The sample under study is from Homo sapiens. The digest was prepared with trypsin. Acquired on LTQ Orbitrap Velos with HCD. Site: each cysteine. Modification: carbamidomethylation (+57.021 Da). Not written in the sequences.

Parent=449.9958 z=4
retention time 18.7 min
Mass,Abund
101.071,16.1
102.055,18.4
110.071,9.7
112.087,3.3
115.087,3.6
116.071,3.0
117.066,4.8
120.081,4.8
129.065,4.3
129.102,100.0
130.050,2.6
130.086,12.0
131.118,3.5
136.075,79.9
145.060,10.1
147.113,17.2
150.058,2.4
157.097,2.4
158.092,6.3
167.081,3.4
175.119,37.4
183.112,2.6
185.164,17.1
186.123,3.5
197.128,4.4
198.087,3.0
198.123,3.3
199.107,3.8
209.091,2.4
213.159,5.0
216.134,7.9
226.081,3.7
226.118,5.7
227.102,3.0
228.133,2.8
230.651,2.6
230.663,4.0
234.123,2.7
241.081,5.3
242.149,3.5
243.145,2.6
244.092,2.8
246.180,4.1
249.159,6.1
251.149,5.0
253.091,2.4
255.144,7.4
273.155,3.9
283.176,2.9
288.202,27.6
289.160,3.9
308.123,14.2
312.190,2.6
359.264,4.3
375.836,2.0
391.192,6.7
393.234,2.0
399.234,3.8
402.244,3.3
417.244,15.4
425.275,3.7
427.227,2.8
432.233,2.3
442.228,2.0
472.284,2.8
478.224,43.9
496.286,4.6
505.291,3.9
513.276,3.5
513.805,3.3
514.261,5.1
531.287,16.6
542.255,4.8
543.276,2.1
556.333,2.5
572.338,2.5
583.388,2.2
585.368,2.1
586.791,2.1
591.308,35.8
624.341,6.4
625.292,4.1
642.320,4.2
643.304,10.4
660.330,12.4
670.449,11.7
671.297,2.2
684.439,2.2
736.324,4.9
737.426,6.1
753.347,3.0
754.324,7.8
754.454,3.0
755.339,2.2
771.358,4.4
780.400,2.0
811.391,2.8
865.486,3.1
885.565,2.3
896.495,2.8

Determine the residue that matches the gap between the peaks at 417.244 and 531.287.
A difference of 114.043 is observed; it matches asparagine (N), residue mass 114.043.

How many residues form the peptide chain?
16 residues.

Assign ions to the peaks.
175.119 y1 +R; 288.202 y2 +I; 417.244 y3 +E; 531.287 y4 +N; 660.330 y5 +E; 145.060 b2 +GS; 273.155 b3 +K; 427.227 b5 +PG; 896.495 b9; 505.291 b10 2+ +L; 158.092 y1-NH3; 399.234 y3-H2O; 513.276 y4-H2O; 514.261 y4-NH3; 642.320 y5-H2O; 643.304 y5-NH3; 771.358 y6-NH3; 255.144 b3-H2O; 496.286 b10-H2O 2+; 117.066 a2; 283.176 internal-KPG; 624.341 internal-PGKNVQ; 101.071 immonium Q; 102.055 immonium E; 112.087 immonium R-NH3

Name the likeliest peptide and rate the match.
1) GSKPGKNVQLQENEIR: very strong, 99%

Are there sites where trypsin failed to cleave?
Yes; the enzyme missed 1, after K6.

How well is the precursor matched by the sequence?
The error is 0.0 ppm, given a calculated m/z of 449.9958.